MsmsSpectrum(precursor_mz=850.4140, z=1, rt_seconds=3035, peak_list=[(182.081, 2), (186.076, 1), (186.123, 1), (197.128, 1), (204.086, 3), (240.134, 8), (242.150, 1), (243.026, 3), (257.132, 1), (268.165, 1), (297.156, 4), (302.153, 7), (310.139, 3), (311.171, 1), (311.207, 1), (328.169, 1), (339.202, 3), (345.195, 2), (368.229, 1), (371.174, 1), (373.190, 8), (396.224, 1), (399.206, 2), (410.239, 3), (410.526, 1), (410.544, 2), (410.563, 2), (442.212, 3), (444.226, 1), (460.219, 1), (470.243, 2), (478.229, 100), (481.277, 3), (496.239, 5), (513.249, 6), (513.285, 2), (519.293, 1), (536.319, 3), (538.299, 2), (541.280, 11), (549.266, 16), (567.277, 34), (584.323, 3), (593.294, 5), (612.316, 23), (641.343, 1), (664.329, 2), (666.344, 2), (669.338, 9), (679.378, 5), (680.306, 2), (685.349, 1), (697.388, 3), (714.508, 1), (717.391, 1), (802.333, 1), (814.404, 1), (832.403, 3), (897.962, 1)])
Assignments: 182.081 y1; 310.139 y3; 478.229 y5; 549.266 y6; 680.306 y7; 302.153 b3; 373.190 b4; 470.243 b5; 541.280 b6; 612.316 b7; 669.338 b8; 345.195 a4; 513.285 a6; 584.323 a7; 641.343 a8; 832.403 parent-H2O; 240.134 int APA; 297.156 int PAAG; 311.171 int APAA; 371.174 int AMAP
Best candidate: VAMAPAAGY (confidence 99%)
Modifications: none; Precursor error: +1.5 ppm; Intensity explained: 65%; Bond coverage: 7 of 8; Protein match: Gem-associated protein 5 (GEMIN5, Q8TEQ6); Protein positions: 950-958; Protein's organism: Homo sapiens; Measured neutral mass: 849.407 Da; Stretches of unproven order: V1-A2

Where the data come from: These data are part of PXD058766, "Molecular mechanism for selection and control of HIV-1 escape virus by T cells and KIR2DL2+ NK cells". Species listed for the study: Homo sapiens and Human immunodeficiency virus 1. The study examines how HLA-C*12:02-restricted CD8+ T cells select an HIV-1 Pol escape mutant (PolV472A) and how KIR2DL2+ NK cells recognise cells infected with it. HLA class I immunopeptidomes were profiled from CD4.221-C*12:02 cells infected with wild-type NL4-3 or the PolV472A mutant virus, each sample split into odd and even HPLC fraction pools. Sample preparation did not include digestion with a protease. The measurements were made on Q Exactive HF.